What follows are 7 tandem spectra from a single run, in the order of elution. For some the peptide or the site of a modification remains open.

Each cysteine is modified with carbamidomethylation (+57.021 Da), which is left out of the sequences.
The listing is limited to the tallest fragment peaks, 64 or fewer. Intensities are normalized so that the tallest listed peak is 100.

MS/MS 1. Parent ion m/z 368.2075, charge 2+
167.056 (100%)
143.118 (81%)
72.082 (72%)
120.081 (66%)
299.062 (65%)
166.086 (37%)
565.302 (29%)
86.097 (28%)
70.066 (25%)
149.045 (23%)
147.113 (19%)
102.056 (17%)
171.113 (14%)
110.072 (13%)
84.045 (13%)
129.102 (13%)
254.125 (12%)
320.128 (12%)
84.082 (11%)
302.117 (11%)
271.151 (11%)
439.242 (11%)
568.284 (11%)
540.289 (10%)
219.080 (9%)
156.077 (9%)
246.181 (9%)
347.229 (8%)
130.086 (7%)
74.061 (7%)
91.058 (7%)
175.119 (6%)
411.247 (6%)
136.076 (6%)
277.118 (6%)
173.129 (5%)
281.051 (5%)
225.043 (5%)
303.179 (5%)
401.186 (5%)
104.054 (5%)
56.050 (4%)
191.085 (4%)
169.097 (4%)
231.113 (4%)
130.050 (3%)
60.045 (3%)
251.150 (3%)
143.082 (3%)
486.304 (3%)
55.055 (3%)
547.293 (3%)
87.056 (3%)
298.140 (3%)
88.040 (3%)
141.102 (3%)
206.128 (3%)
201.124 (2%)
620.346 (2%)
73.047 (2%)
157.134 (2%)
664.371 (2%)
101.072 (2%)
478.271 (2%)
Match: AVSMTVK
Chance of being right: 99%
Modifications: none; Molecular formula: C31H58N8O10S; Monoisotopic mass: 734.3997 Da
Peak identities: 143.12 [a(2)]; 72.08 [immonium V]; 565.30 [y(5)]; 147.11 [y(1)]; 171.11 [b(2)]; 129.10 [y(1)-H2O]; 320.13 [internal SMT]; 84.08 [immonium K-NH3]; 302.12 [internal SMT-H2O]; 246.18 [y(2)]; 347.23 [y(3)]; 130.09 [y(1)-NH3]; 74.06 [immonium T]; 104.05 [immonium M]; 60.05 [immonium S]; 547.29 [y(5)-H2O]; 664.37 [y(6)]; 478.27 [y(4)]

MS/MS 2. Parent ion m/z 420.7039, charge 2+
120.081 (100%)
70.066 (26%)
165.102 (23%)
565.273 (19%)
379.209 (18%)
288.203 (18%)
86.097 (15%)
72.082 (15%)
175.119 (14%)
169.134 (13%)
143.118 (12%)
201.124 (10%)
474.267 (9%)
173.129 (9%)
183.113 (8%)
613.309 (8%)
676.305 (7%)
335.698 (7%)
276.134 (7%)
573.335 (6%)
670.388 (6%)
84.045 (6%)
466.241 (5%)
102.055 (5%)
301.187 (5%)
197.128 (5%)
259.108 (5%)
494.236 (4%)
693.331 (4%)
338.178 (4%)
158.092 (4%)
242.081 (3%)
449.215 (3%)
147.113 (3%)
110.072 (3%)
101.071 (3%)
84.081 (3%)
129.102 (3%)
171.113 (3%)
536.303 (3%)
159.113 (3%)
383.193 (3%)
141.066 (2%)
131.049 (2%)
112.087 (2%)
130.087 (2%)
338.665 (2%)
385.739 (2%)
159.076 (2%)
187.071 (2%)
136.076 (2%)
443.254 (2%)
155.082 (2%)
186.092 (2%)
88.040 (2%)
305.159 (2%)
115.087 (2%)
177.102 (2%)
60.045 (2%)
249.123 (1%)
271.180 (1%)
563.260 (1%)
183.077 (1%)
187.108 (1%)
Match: FQADGFR
Chance of being right: 99%
Modifications: none; Molecular formula: C38H53N11O11; Monoisotopic mass: 839.3926 Da
Peak identities: 120.08 [immonium F]; 565.27 [y(5)]; 379.21 [y(3)]; 175.12 [y(1)]; 676.31 [y(6)-NH3]; 276.13 [b(2)]; 84.05 [immonium Q-NH3]; 259.11 [b(2)-NH3]; 494.24 [y(4)]; 693.33 [y(6)]; 158.09 [y(1)-NH3]; 101.07 [immonium Q]; 112.09 [immonium R-NH3]; 88.04 [immonium D]; 305.16 [y(2)-NH3]

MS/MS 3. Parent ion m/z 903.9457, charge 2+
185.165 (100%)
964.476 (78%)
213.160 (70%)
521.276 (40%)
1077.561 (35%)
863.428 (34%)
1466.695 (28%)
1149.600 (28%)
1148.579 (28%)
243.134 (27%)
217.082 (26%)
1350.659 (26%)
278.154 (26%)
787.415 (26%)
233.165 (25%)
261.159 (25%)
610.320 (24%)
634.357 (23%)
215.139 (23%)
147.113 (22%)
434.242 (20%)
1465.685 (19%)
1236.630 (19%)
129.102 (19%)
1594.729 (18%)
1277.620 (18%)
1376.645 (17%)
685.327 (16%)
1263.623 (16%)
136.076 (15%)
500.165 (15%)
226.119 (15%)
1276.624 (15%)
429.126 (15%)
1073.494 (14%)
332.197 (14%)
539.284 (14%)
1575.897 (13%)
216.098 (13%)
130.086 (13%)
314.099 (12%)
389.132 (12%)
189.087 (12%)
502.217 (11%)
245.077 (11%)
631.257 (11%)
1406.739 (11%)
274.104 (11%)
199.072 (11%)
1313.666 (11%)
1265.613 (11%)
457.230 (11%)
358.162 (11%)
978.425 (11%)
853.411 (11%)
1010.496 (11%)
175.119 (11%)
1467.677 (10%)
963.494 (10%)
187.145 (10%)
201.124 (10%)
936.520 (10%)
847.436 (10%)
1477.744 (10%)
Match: VLEDSDALTNDLSGVMK
Chance of being right: 99%
Modifications: none; Molecular formula: C75H127N19O30S; Monoisotopic mass: 1805.8717 Da
Peak identities: 185.17 [a(2)]; 964.48 [y(9)]; 213.16 [b(2)]; 521.28 [y(5)]; 1077.56 [y(10)]; 863.43 [y(8)]; 1466.70 [y(14) isotope]; 243.13 [internal LE]; 217.08 [internal ED-CO]; 1350.66 [y(13)]; 278.15 [y(2)]; 634.36 [y(6)]; 215.14 [internal LT]; 147.11 [y(1)]; 434.24 [y(4)]; 1465.69 [y(14)]; 129.10 [y(1)-H2O]; 1594.73 [y(15)]; 1263.62 [y(12)]; 539.28 [y(10) 2+]; 216.10 [internal TN]; 130.09 [y(1)-NH3]; 389.13 [internal DSDA]; 245.08 [internal ED]; 274.10 [internal SDA]; 457.23 [b(4)]; 358.16 [internal LED]; 187.15 [internal LT-CO]; 201.12 [internal LS]

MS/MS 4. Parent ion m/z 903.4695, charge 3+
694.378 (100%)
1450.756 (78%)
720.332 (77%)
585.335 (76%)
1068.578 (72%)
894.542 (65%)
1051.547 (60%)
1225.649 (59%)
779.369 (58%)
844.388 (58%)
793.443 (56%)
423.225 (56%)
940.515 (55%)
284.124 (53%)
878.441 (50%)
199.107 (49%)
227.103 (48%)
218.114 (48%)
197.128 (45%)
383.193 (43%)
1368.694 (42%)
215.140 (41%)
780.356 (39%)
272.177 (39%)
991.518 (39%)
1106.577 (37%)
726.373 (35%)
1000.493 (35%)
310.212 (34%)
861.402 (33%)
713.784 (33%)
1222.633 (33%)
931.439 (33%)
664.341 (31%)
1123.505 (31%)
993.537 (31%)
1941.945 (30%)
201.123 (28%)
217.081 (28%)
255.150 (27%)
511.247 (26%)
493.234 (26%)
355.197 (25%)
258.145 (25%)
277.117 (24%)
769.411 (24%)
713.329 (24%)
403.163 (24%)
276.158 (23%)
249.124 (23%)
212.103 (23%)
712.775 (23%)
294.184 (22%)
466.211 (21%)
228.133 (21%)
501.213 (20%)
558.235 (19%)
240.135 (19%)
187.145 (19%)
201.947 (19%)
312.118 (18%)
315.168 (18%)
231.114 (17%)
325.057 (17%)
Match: ITIPVGCSTELSPEGVQFVSALFEK
Chance of being right: 90%
Modifications: only the fixed ones; Molecular formula: C122H194N28O39S; Monoisotopic mass: 2707.3779 Da
Peak identities: 694.38 [y(6)]; 1450.76 [y(13)]; 1068.58 [y(9)]; 1051.55 [y(9)-NH3]; 793.44 [y(7)]; 423.23 [y(3)]; 940.52 [y(8)]; 284.12 [internal PEG]; 197.13 [b(2)-H2O]; 383.19 [internal PEGV]; 215.14 [b(2)]; 310.21 [b(3)-H2O]; 258.15 [y(2)-H2O]; 769.41 [y(14) 2+]; 276.16 [y(2)]; 501.21 [internal PVGCS]; 187.15 [a(2)]

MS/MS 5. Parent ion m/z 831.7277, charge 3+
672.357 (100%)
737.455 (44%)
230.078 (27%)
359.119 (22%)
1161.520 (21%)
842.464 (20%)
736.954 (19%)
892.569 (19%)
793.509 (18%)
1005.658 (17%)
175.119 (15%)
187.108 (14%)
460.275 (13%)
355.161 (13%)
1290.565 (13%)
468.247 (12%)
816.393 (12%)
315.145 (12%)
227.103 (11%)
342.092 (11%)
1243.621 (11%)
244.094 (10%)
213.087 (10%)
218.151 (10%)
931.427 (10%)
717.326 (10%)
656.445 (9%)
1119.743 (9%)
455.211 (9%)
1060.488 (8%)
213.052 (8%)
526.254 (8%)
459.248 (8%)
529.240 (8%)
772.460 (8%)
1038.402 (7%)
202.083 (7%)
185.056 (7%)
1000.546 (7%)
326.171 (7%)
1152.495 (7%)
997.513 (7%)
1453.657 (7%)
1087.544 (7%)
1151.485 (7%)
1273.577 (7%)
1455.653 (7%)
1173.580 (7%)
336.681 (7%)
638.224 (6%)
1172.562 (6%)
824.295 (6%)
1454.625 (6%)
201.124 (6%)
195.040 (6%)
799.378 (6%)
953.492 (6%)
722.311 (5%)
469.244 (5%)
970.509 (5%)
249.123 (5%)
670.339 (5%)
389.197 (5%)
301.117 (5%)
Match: DVWQCFSDIVASDQGIPDLEAK
Chance of being right: 90%
Modifications: only the fixed ones; Molecular formula: C109H165N27O38S; Monoisotopic mass: 2492.1530 Da
Peak identities: 672.36 [y(6)]; 842.46 [y(8)]; 187.11 [a(2)]; 460.28 [y(4)]; 1243.62 [y(12)]; 218.15 [y(2)]; 455.21 [internal PDLE]; 526.25 [internal PDLEA]; 529.24 [b(4)]; 1038.40 [b(8)]; 326.17 [internal IPD]; 1152.50 [b(9) isotope]; 1151.49 [b(9)]; 336.68 [y(6) 2+]; 1172.56 [y(11)]; 201.12 [y(2)-NH3]; 953.49 [y(9)-NH3]; 970.51 [y(9)]; 301.12 [internal DQG]
Probable second peptide in the scan: DNEFMTADNYETEDVEEFHR (3+), giving 175.12 [y(1)]; 230.08 [b(2)]; 359.12 [b(3)]; 459.25 [y(3)]; 931.43 [y(7)]; 1161.52 [y(9)]; 1290.57 [y(10)]

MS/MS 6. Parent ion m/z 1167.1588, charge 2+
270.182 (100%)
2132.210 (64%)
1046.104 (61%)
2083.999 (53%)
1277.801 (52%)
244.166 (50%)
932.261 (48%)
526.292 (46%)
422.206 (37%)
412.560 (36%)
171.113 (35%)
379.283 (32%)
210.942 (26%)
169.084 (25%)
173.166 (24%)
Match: VAVVPITDVIETFNTLYTLPK
Chance of being right: 60%
Peak identities: 270.18 [b(3)]; 244.17 [y(2)]; 171.11 [b(2)]

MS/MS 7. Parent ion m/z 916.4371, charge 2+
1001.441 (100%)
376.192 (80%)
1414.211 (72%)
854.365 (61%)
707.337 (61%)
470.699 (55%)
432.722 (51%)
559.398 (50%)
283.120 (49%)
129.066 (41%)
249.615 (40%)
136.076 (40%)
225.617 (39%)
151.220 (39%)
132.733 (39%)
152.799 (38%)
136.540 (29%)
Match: GADFLDIVFGQFMDEK
Chance of being right: 60%
Peak identities: 1001.44 [y(8)]; 854.37 [y(7)]; 129.07 [b(2)]

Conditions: The protease here was trypsin. Fragmentation | HCD.